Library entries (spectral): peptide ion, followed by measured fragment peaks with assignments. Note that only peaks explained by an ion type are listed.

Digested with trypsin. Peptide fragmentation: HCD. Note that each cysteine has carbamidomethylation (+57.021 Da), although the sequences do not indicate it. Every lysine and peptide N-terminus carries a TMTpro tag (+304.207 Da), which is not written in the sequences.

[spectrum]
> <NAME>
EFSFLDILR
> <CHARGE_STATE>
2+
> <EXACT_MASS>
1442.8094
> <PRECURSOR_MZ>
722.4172
mz           Abundance    Ion
112.087      54           imm R-17
120.081      237          imm F
158.092      99           y1-17
175.119      736          y1
199.181      54           IL-28 internal
201.124      53           LD-28 internal
227.176      43           IL internal
229.118      55           LD internal
271.177      119          y2-17
288.203      145          y2
305.214      115          whole tag
376.188      66           FLD internal
384.261      36           y3-17
401.288      1000         y3
406.262      47           a1
434.257      185          b1
463.219      47           SFLD internal
499.287      54           y4-17
516.314      59           y4
581.326      112          b2
650.348      42           b3-18
668.358      214          b3
713.405      33           precursor-18^2
776.466      52           y6
787.430      40           a4
797.415      36           b4-18
815.427      268          b4
863.500      72           y7
928.515      69           b5
1010.569     263          y8
1043.538     569          b6
1156.619     61           b7
Match confidence: fairly high, 90%

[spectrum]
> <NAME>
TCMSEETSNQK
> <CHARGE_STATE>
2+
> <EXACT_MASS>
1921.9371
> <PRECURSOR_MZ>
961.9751
mz           Abundance    Ion
305.215      753          whole tag
378.267      123          a1
406.262      648          b1
451.320      1000         y1
538.298      171          a2
562.353      150          y2-17
566.293      491          b2
579.379      457          y2
669.340      202          a3
693.422      495          y3
697.334      433          b3
756.369      93           a4
763.429      71           y4-17
780.454      624          y4
784.365      332          b4
881.502      586          y5
885.411      153          a5
895.396      71           b5-18
913.409      546          b5
952.969      159          precursor-18^2
953.464      321          precursor-17^2
1010.545     300          y6
1014.455     144          a6
1042.451     737          b6
1115.502     83           a7
1125.489     70           b7-18
1139.592     134          y7
1143.499     404          b7
1212.524     127          b8-18
1226.618     310          y8
1230.531     253          b8
1326.560     87           b9-18
1344.576     370          b9
1472.631     251          b10
1517.690     200          y10
Match confidence: high, 99%

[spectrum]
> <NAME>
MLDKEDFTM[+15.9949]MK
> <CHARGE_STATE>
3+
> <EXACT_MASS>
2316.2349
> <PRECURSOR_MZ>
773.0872
mz           Abundance    Ion
120.081      110          imm F
305.215      637          whole tag
408.259      105          a1
436.255      404          b1
451.320      1000         y1
549.339      167          b2
582.362      253          y2
664.366      510          b3
665.403      254          y3-64
670.873      569          b6^2
744.411      123          b7^2
751.754      633          precursor-64^3
766.444      201          y4-64
794.931      151          b8^2
913.514      264          y5-64
1028.543     140          y6-64
Match confidence: high, 98%

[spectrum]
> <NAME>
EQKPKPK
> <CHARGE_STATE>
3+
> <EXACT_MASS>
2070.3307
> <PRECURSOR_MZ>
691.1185
mz           Abundance    Ion
305.215      403          whole tag
406.262      58           a1
434.257      288          b1
451.320      108          y1
497.813      184          b3^2
530.363      199          y2-18
539.368      233          y4^2
548.373      1000         y2
562.316      187          b2
755.519      65           y5^2
762.491      217          b5^2
819.548      79           y6^2
966.623      94           a3
994.619      310          b3
1077.729     376          y4
Match confidence: high, 99%

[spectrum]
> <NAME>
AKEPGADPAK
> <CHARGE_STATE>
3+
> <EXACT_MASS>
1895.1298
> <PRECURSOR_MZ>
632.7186
mz           Abundance    Ion
305.215      175          whole tag
310.209      34           y3^2
341.146      56           PGAD internal
348.257      36           a1
376.252      127          b1
404.781      43           b2^2
451.320      303          y1
469.302      219          b3^2
522.358      87           y2
546.339      57           b5^2
562.352      29           KE internal
581.858      47           b6^2
619.410      1000         y3
639.371      407          b7^2
734.439      77           y4
808.554      49           b2
862.503      33           y6
937.599      99           b3
959.549      233          y7
1088.591     27           y8
1277.737     92           b7
Match confidence: high, 99%

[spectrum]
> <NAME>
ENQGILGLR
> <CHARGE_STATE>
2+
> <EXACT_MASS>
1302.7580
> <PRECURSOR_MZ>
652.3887
mz           Abundance    Ion
102.055      80           imm E
112.087      151          imm R-17
158.093      278          y1-17
175.119      1000         y1
271.177      122          y2-17
305.215      465          whole tag
328.198      189          y3-17
345.225      139          y3
406.263      99           a1
434.258      215          b1
441.283      131          y4-17
458.309      125          y4
548.300      125          b2
628.416      156          y6
643.876      125          precursor-17^2
733.381      524          b4
756.473      115          y7
818.469      164          a5
846.465      357          b5
853.494      111          y8-17
870.516      508          y8
959.549      119          b6
1016.571     158          b7
Match confidence: high, 99%